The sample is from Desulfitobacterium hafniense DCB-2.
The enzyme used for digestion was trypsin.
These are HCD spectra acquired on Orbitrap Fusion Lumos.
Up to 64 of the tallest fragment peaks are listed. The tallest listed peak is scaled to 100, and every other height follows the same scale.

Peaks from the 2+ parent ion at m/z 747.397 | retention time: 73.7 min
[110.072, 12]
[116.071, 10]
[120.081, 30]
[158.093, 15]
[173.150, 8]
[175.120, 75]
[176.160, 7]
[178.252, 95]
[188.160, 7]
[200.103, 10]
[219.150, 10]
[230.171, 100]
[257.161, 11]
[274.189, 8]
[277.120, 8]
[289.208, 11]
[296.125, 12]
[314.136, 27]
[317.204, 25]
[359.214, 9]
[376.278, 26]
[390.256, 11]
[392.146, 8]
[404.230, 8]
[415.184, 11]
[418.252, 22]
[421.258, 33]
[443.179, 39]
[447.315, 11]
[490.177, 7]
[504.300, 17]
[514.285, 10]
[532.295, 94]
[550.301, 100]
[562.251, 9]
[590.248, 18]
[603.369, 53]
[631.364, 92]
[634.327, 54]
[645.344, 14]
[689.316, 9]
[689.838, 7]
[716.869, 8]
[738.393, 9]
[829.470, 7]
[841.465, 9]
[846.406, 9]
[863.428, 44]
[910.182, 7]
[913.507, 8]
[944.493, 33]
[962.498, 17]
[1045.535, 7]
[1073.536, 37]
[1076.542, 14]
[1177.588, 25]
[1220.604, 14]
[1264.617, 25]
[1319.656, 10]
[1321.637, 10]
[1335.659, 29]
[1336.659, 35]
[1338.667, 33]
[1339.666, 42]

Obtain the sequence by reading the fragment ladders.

For precursor m/z 747.397 and charge 2+: neutral mass 1492.779 Da.

Beginning at water plus a proton (19.018), read the y ions from the C-terminus:
y1 175.120: +156.102 = R
y2 274.189: +99.069 = V
y3 421.258: +147.069 = F
y4 550.301: +129.043 = E
y? 863.428: +313.127 = an unresolved gap
y? 962.498: +99.070 = V
y? 1076.542: +114.044 = N
y? 1177.588: +101.046 = T
MH+ - last y ion: 316.20 = S with the terminal +229.16

Stepping through the b ions from the N-terminus, beginning from a proton (1.007):
b1 317.204: +316.197 = S with the terminal +229.16
b2 418.252: +101.048 = T
b3 532.295: +114.043 = N
b4 631.364: +99.069 = V
b6 829.470: +198.106 = possibly P + T
b7 944.493: +115.023 = D
b8 1073.536: +129.043 = E
b9 1220.604: +147.068 = F
Final b -> MH+ less water: 255.17 = possibly R + V

Sequence with mass gaps: [+229.1629]-STNV{198.106}DEFVR.

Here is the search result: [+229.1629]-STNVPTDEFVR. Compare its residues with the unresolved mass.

PT accounts for the 198.106 gap (calc. 198.100).
Whole peptide: calculated 1492.772 Da, measured 1492.779.

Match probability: 0.99
Ions assigned: 120.081 (imm(F)), 158.093 (y1-NH3), 175.120 (y1), 230.171 (intact tag), 257.161 (y2-NH3), 274.189 (y2), 277.120 (internal-EF), 289.208 (a1), 296.125 (internal-PTD-H2O), 314.136 (internal-PTD), 317.204 (b1), 390.256 (a2), 392.146 (internal-DEF), 404.230 (y3-NH3), 418.252 (b2), 421.258 (y3), 443.179 (internal-PTDE), 504.300 (a3), 514.285 (b3-H2O), 532.295 (b3), 550.301 (y4), 590.248 (internal-PTDEF), 603.369 (a4), 631.364 (b4), 689.316 (internal-PTDEFV), 738.393 (parent-H2O^2), 829.470 (b6), 846.406 (y7-NH3), 863.428 (y7), 944.493 (b7), 962.498 (y8), 1045.535 (a8), 1073.536 (b8), 1076.542 (y9), 1177.588 (y10), 1220.604 (b9)